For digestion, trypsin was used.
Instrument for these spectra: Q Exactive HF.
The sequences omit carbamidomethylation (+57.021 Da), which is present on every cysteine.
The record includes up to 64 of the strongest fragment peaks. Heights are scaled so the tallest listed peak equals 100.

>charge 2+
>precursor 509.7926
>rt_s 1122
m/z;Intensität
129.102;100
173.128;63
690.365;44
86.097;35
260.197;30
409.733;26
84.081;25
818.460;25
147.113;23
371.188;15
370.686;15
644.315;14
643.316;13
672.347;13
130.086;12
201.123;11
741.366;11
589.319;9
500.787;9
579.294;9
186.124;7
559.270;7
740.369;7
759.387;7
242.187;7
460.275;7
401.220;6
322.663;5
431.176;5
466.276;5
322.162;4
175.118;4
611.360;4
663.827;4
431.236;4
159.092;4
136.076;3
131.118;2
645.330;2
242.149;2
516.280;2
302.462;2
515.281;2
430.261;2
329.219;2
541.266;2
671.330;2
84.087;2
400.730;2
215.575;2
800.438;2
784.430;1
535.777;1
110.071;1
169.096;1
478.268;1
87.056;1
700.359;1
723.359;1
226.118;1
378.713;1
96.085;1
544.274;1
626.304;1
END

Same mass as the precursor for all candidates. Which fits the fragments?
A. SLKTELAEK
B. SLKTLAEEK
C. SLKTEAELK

C (SLKTEAELK). Number of matched b and y ions: 10 for A, 9 for B and 12 for C.

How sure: confident
Fragment annotation: 84.081: imm. K-NH3 | 86.097: imm. L/I | 129.102: y1-H2O | 130.086: y1-NH3 | 147.113: y1 | 173.128: a2 | 201.123: b2 | 242.187: y2-H2O | 260.197: y2 | 329.219: b3 | 371.188: b7-H2O++ | 400.730: y7-H2O++ | 401.220: y7-NH3++ | 409.733: y7++ | 430.261: b4 | 431.176: int(TEAE) | 460.275: y4 | 466.276: y8++ | 500.787: prec-H2O++ | 589.319: y5 | 690.365: y6 | 759.387: b7 | 818.460: y7